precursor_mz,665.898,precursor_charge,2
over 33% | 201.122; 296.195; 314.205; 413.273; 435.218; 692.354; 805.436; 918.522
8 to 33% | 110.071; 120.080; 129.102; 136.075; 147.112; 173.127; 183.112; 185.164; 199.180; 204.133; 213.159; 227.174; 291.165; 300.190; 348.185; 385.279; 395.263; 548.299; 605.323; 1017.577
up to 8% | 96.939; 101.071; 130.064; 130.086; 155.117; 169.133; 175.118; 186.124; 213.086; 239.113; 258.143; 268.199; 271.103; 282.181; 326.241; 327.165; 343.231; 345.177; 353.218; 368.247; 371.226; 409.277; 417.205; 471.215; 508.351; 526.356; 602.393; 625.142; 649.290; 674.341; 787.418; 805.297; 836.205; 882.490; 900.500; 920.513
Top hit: LSLVIISGLSGSGK (prob. 99%)
Molecular formula: C59H107N15O19
Matched intensity: 82%
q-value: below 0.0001
Protein: Uncharacterized protein (NITMOv2_1240, A0A0K2G9N9)
Species: Nitrospira moscoviensis
Neutral mass: 1329.781 Da
Peaks accounted for:
147.11: y1 +K
204.13: y2 +G
291.17: y3 +S
348.19: y4 +G
435.22: y5 +S
548.30: y6 +L
605.32: y7 +G
692.35: y8 +S
805.44: y9 +I
918.52: y10 +I
201.12: b2 +LS
314.21: b3 +L
413.27: b4 +V
526.36: b5 +I
129.10: y1-18
130.09: y1-17
186.12: y2-18
417.21: y5-18
674.34: y8-18
183.11: b2-18
296.20: b3-18
395.26: b4-18
508.35: b5-18
173.13: a2
385.28: a4
185.16: int(LV-28)
199.18: int(II-28)
213.16: int(LV)
227.17: int(II)
258.14: int(ISG)
282.18: int(SLV-18)
300.19: int(SLV)
326.24: int(LVI)
345.18: int(SGLS)
371.23: int(IISG)

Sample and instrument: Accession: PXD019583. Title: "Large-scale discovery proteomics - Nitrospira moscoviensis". The sample was obtained from Nitrospira moscoviensis. Conditions of this sample: run type: fraction series; strain: M-1; genome: NZ_CP011801.1; material: cells; medium: NOB mineral salts medium with nitrite; setting: membrane bioreactor, steady state; extract: soluble protein fraction, high pH reversed-phase fractionated; fraction: high pH fraction 8. Digestion of the proteins employed trypsin. Mass spectrometer: Q Exactive.